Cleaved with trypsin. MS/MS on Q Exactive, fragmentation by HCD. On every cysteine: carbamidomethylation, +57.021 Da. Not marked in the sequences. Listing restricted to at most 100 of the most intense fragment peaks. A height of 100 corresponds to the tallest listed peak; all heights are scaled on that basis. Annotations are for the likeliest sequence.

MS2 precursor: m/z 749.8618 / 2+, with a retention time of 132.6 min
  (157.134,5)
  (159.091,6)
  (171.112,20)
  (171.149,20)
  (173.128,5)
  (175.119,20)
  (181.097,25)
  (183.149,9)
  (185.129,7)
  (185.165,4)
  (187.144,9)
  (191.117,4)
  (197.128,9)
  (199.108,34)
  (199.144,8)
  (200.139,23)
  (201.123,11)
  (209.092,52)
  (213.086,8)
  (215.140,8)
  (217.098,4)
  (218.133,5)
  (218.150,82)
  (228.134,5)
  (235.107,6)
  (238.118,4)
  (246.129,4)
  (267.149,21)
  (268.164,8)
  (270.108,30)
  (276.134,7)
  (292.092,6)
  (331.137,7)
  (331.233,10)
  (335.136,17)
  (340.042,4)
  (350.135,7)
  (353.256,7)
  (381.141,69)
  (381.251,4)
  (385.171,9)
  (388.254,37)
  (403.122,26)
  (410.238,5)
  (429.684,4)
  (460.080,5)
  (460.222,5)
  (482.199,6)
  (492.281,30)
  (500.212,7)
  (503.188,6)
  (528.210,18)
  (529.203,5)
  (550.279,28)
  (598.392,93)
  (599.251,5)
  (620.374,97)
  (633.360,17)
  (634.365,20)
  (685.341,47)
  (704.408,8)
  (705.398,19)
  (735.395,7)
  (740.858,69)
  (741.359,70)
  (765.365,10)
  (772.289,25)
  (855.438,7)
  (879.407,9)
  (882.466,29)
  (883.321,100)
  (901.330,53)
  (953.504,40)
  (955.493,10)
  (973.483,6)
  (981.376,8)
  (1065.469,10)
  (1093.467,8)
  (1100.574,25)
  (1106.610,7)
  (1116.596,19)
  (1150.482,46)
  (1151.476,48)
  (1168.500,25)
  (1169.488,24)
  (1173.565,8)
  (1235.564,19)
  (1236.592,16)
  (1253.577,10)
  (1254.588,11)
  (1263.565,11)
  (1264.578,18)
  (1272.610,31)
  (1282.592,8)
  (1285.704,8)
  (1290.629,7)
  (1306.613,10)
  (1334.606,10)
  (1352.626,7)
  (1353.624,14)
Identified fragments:
mz,ion
157.134,int. LA-28
171.112,int. LG
185.129,int. LA
199.108,a2
200.139,y2-18
201.123,y2-17
209.092,b2-18
218.150,y2
268.164,int. PLG
270.108,int. PGD
331.233,y3
381.141,b4-18
381.251,int. PLGL
388.254,y4
503.188,int. FAFD(na)
528.210,b5-18
598.392,y6
599.251,b6-18
685.341,y13^2
735.395,y7
740.858,prec-18^2
741.359,prec-17^2
882.466,y8
883.321,b8-18
901.330,b8
953.504,y9
1093.467,b10-18
1100.574,y10
1150.482,b11-18
1151.476,b11-18 13C
1168.500,b11
1263.565,b12-18
1272.610,y12
1334.606,b13-18
1352.626,b13
Ranking:
- EPGDFAFDPLGLAK and a sodium ion in place of a proton (+21.982 Da), position not fixed by the fragments: highly likely, 90%
Precursor neutral mass: 1497.709 Da